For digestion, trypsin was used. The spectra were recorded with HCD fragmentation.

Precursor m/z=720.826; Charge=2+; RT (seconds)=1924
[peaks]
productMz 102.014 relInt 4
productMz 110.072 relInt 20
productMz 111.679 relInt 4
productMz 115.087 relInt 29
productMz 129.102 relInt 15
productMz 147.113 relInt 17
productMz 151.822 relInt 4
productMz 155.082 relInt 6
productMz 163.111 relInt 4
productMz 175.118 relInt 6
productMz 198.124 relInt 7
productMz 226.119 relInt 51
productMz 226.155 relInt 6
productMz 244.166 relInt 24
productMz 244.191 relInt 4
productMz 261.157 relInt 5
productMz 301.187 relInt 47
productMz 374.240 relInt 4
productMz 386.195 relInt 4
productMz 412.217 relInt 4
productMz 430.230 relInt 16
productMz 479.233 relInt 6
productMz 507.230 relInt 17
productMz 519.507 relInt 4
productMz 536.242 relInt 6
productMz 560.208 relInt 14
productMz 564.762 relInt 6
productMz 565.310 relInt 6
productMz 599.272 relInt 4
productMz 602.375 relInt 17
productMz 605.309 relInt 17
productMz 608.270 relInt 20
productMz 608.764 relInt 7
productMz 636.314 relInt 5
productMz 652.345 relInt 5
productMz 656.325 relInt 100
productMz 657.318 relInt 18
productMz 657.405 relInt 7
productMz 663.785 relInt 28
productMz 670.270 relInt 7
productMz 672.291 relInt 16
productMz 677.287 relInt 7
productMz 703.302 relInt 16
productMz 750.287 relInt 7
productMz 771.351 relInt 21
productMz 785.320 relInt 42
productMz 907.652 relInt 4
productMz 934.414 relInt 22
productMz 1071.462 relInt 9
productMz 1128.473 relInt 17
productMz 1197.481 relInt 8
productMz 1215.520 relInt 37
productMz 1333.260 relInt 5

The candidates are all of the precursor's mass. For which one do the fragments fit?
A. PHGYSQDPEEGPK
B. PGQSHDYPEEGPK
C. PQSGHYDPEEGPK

(C)
In terms of matched b and y ions, the counts are 9 for A, 13 for B and 16 for C.

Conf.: very strong
Peak identities:
- immonium H, 110.072
- y1-H2O, 129.102
- y1, 147.113
- internal-GP, 155.082
- a2, 198.124
- b2, 226.119
- y2-H2O, 226.155
- y2, 244.166
- y3, 301.187
- y4-H2O, 412.217
- y4, 430.230
- a5, 479.233
- b5, 507.230
- y9++, 536.242
- y11++, 608.270
- y6, 656.325
- y12-NH3++, 663.785
- y12++, 672.291
- y7, 771.351
- b7, 785.320
- y8, 934.414
- y9, 1071.462
- b11, 1197.481
- y11, 1215.520